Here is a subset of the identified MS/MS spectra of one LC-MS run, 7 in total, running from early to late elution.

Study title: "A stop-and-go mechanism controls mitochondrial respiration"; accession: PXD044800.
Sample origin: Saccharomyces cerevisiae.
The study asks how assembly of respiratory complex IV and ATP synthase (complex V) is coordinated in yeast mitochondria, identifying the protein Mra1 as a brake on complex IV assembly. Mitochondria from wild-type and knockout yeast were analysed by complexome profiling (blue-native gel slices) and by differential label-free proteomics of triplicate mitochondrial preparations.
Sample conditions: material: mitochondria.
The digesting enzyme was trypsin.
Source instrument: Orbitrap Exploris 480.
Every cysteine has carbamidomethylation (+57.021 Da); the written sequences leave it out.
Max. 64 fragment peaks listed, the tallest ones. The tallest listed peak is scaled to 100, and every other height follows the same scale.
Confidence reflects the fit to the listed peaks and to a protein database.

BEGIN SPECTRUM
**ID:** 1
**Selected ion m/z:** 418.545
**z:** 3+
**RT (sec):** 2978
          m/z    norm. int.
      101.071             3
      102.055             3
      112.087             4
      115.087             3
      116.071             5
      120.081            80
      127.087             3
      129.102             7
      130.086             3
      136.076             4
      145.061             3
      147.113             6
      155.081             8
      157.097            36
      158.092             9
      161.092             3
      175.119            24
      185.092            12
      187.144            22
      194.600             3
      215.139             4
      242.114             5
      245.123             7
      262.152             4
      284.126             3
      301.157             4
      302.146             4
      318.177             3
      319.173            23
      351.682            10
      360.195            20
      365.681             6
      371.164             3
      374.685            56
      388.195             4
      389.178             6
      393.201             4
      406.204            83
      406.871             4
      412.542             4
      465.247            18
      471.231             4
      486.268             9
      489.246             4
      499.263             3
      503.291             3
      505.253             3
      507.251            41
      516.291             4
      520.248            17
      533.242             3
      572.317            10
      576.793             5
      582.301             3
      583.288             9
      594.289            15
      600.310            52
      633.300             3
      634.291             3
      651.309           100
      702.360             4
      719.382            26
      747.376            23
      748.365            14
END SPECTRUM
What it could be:
#1 TIRDNFTSGSR	0.99
Calculated monoisotopic mass: 1252.6160 Da; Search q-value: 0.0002; Organism: Saccharomyces cerevisiae; Observed mass: 1252.613 Da; Residues whose order the peaks leave open: R3-D4
What each peak is:
175.119,y(1)
262.152,y(2)
319.173,y(3)
406.204,y(4)
507.251,y(5)
520.248,y(9)++
576.793,y(10)++
215.139,b(2)
486.268,b(4)
600.310,b(5)
747.376,b(6)
158.092,y(1)-NH3
245.123,y(2)-NH3
302.146,y(3)-NH3
388.195,y(4)-H2O
389.178,y(4)-NH3
194.600,y(4)-H2O++
489.246,y(5)-H2O
582.301,b(5)-H2O
583.288,b(5)-NH3
365.681,b(6)-NH3++
187.144,a(2)
572.317,a(5)
719.382,a(6)
412.542,prec-H2O+++
145.061,internal-SG
499.263,internal-IRDN
112.087,imm. R-NH3
120.081,imm. F

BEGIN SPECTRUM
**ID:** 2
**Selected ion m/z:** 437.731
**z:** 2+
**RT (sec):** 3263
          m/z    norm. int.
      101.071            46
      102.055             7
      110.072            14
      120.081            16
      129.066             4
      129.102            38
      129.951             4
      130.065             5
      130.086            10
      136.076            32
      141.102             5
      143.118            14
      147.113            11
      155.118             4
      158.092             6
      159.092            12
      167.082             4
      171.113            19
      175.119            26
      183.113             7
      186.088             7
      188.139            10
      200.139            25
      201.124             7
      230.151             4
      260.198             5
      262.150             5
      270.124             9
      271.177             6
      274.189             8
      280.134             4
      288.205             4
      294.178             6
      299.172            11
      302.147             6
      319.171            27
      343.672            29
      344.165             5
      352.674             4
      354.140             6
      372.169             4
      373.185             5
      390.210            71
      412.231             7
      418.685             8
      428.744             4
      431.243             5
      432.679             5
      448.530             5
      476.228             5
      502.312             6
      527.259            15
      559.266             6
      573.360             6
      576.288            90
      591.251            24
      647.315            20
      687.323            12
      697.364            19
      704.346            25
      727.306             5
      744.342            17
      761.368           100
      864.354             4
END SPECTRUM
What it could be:
#1 LGQWAGSR	0.99
Calculated monoisotopic mass: 873.4457 Da; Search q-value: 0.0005; Organism: Saccharomyces cerevisiae; Observed mass: 873.447 Da; Residues whose order the peaks leave open: none
What each peak is:
175.119,y(1)
262.150,y(2)
319.171,y(3)
390.210,y(4)
576.288,y(5)
704.346,y(6)
352.674,y(6)++
761.368,y(7)
171.113,b(2)
299.172,b(3)
158.092,y(1)-NH3
302.147,y(3)-NH3
373.185,y(4)-NH3
559.266,y(5)-NH3
280.134,y(5)-NH3++
687.323,y(6)-NH3
343.672,y(6)-H2O++
344.165,y(6)-NH3++
744.342,y(7)-NH3
143.118,a(2)
271.177,a(3)
129.066,internal-AG
186.088,internal-GQ
101.071,imm. Q
159.092,imm. W

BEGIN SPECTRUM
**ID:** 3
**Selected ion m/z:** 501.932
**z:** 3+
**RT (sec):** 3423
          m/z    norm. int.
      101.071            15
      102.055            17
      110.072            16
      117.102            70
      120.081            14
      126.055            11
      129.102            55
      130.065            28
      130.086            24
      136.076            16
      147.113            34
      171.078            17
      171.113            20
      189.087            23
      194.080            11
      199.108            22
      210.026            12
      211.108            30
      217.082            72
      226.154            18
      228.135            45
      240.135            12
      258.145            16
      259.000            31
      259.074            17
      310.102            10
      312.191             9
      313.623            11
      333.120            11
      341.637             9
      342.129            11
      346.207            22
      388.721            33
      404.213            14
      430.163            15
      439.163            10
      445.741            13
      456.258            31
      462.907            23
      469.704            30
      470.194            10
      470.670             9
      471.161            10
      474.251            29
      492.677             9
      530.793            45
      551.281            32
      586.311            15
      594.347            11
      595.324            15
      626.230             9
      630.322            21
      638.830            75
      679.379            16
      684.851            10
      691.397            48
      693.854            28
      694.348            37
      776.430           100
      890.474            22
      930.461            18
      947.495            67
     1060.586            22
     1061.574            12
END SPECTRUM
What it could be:
#1 VQSELGNPKFQEK	0.99
Calculated monoisotopic mass: 1502.7729 Da; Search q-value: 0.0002; Organism: Saccharomyces cerevisiae; Observed mass: 1502.774 Da; Residues whose order the peaks leave open: V1-Q2, S3-E4, Q11-E12
What each peak is:
147.113,y(1)
404.213,y(3)
551.281,y(4)
679.379,y(5)
776.430,y(6)
388.721,y(6)++
890.474,y(7)
445.741,y(7)++
947.495,y(8)
474.251,y(8)++
1060.586,y(9)
530.793,y(9)++
638.830,y(11)++
228.135,b(2)
129.102,y(1)-H2O
130.086,y(1)-NH3
258.145,y(2)-H2O
930.461,y(8)-NH3
586.311,y(10)-H2O++
630.322,y(11)-NH3++
693.854,y(12)-H2O++
694.348,y(12)-NH3++
211.108,b(2)-NH3
171.113,internal-LG
189.087,internal-SE-CO
217.082,internal-SE
226.154,internal-PK
101.071,imm. Q
102.055,imm. E
120.081,imm. F

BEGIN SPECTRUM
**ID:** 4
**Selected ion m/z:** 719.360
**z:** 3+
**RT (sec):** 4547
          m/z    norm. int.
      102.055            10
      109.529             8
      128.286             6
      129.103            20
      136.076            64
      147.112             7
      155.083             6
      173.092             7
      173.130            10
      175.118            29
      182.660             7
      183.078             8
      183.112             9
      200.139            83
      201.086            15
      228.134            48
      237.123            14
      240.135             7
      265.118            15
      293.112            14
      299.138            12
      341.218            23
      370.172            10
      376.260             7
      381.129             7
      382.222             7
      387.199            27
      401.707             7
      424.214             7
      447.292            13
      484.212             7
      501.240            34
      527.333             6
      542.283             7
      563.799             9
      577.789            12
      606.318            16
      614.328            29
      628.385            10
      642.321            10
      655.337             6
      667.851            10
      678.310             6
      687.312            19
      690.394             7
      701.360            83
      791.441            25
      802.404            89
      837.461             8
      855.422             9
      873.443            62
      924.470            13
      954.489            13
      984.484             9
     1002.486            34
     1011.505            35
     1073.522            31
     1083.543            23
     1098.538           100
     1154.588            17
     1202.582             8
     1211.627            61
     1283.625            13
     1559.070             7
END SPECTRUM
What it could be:
#1 KKGNVTYYEAEATSINPDR	0.99
Calculated monoisotopic mass: 2155.0546 Da; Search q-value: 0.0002; Organism: Saccharomyces cerevisiae; Observed mass: 2155.058 Da; Residues whose order the peaks leave open: G3-V5, P17-D18
What each peak is:
175.118,y(1)
387.199,y(3)
501.240,y(4)
614.328,y(5)
701.360,y(6)
802.404,y(7)
401.707,y(7)++
873.443,y(8)
1002.486,y(9)
1073.522,y(10)
1202.582,y(11)
129.103,b(2)++
527.333,b(5)
628.385,b(6)
791.441,b(7)
954.489,b(8)
1083.543,b(9)
542.283,b(9)++
1154.588,b(10)
577.789,b(10)++
1283.625,b(11)
642.321,b(11)++
370.172,y(3)-NH3
484.212,y(4)-NH3
855.422,y(8)-H2O
984.484,y(9)-H2O
155.083,internal-AT-H2O
173.092,internal-AT
183.078,internal-EA-H2O
200.139,internal-IN-CO
201.086,internal-EA
228.134,internal-IN
237.123,internal-TY-CO
265.118,internal-TY
293.112,internal-YE
102.055,imm. E
136.076,imm. Y

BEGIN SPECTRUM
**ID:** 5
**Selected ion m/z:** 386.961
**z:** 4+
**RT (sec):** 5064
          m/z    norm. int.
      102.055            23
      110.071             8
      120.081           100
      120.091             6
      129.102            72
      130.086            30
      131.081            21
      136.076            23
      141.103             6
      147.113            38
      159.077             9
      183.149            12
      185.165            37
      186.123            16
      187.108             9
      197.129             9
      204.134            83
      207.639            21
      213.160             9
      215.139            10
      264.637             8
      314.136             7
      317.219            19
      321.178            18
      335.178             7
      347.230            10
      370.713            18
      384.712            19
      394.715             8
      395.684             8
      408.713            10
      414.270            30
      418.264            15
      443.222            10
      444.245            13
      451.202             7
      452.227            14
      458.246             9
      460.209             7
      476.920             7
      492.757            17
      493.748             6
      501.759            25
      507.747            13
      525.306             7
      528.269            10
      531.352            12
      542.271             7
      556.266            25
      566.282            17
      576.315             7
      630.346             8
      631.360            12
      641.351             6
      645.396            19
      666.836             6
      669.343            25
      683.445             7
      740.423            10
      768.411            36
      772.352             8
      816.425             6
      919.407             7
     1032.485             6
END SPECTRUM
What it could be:
#1 VIFRDHFSEPLGK	0.99
Calculated monoisotopic mass: 1543.8147 Da; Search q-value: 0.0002; Organism: Saccharomyces cerevisiae; Observed mass: 1543.815 Da; Residues whose order the peaks leave open: V1-I2, F3-D5
What each peak is:
147.113,y(1)
204.134,y(2)
317.219,y(3)
414.270,y(4)
207.639,y(4)++
630.346,y(6)
666.836,y(11)++
213.160,b(2)
631.360,b(5)
768.411,b(6)
384.712,b(6)++
458.246,b(7)++
501.759,b(8)++
566.282,b(9)++
129.102,y(1)-H2O
130.086,y(1)-NH3
186.123,y(2)-H2O
187.108,y(2)-NH3
525.306,y(5)-H2O
492.757,b(8)-H2O++
185.165,a(2)
740.423,a(6)
314.136,internal-SEP
556.266,internal-FRDH
102.055,imm. E
110.071,imm. H
120.081,imm. F

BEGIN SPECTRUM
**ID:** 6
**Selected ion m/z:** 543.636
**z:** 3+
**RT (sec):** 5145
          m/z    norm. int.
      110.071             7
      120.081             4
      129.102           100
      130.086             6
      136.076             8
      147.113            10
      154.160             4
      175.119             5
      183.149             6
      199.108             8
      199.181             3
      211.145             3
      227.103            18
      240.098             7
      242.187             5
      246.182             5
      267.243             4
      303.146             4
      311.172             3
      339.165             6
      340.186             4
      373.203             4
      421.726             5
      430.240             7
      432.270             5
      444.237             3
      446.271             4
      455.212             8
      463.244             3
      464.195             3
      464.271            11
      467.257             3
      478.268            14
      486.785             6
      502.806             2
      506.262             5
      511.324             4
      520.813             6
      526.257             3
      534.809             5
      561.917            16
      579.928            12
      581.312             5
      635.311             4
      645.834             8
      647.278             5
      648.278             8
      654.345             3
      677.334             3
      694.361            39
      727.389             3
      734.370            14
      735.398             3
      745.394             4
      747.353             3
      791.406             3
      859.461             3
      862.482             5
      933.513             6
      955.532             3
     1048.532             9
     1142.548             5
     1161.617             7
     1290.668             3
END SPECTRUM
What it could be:
#1 IKPEIDAKVEEMVK	0.99
Calculated monoisotopic mass: 1627.8855 Da; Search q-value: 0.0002; Organism: Saccharomyces cerevisiae; Observed mass: 1627.886 Da; Residues whose order the peaks leave open: I1-K2, E11-M12
What each peak is:
147.113,y(1)
246.182,y(2)
506.262,y(4)
635.311,y(5)
734.370,y(6)
862.482,y(7)
933.513,y(8)
467.257,y(8)++
1048.532,y(9)
1161.617,y(10)
581.312,y(10)++
1290.668,y(11)
645.834,y(11)++
694.361,y(12)++
463.244,y(12)+++
242.187,b(2)
129.102,y(1)-H2O
130.086,y(1)-NH3
340.186,b(6)-NH3++
455.212,internal-PEID
654.345,internal-PEIDAK

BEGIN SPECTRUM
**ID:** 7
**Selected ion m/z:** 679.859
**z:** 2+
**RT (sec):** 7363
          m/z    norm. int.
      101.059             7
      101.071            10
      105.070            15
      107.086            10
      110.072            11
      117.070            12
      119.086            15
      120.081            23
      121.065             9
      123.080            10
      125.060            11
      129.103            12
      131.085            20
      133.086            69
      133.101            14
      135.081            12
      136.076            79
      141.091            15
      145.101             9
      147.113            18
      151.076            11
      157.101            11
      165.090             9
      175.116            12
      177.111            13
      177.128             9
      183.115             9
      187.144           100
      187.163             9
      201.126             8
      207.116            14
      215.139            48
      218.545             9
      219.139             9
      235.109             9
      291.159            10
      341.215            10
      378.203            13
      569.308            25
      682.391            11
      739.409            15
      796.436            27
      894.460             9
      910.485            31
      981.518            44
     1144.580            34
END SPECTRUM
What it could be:
#1 TLYANGGIGAFFK	0.99
Calculated monoisotopic mass: 1357.7030 Da; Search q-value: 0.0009; Organism: Saccharomyces cerevisiae; Observed mass: 1357.703 Da; Residues whose order the peaks leave open: T1-L2, G9-F12
What each peak is:
147.113,y(1)
569.308,y(5)
682.391,y(6)
739.409,y(7)
796.436,y(8)
910.485,y(9)
981.518,y(10)
1144.580,y(11)
215.139,b(2)
378.203,b(3)
129.103,y(1)-H2O
187.144,a(2)
235.109,internal-YA
120.081,imm. F
136.076,imm. Y